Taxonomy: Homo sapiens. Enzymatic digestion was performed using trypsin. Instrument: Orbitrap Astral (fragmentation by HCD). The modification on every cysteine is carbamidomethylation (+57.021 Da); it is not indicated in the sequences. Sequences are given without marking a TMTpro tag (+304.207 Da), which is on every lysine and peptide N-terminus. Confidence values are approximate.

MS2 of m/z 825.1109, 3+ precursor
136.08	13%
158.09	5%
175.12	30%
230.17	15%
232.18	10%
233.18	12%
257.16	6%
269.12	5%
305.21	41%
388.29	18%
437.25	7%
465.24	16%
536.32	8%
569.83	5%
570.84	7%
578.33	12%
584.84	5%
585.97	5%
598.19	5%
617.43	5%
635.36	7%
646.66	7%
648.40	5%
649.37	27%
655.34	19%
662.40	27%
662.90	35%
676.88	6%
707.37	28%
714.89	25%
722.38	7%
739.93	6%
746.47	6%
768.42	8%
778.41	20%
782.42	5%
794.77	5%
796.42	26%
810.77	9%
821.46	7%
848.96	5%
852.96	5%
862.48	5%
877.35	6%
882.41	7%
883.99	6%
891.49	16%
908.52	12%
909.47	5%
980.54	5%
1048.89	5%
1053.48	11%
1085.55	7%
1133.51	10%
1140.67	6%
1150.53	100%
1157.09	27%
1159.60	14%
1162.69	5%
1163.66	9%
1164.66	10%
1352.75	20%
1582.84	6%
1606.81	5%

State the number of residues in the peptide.
Peptide length = 16 residues.

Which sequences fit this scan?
{"CLEALKPGNCGEYVVR": "99%"}

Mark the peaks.
136.08: Imm-Y, 158.09: y1-17, 175.12: y1, 257.16: y2-17, 269.12: int(PGN), 305.21: tag ion, 437.25: a1, 465.24: b1, 536.32: y4, 578.33: b2, 617.43: int(ALK), 662.40: b6^2, 662.90: b6^2+i, 707.37: b3, 722.38: y6, 746.47: int(EALK), 778.41: b4, 882.41: y7, 883.99: y13^2, 891.49: b5, 1053.48: y9, 1133.51: y10-17, 1150.53: y10, 1582.84: y11

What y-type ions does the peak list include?
y1, y4, y6, y7, y9, y10, y11 and y13.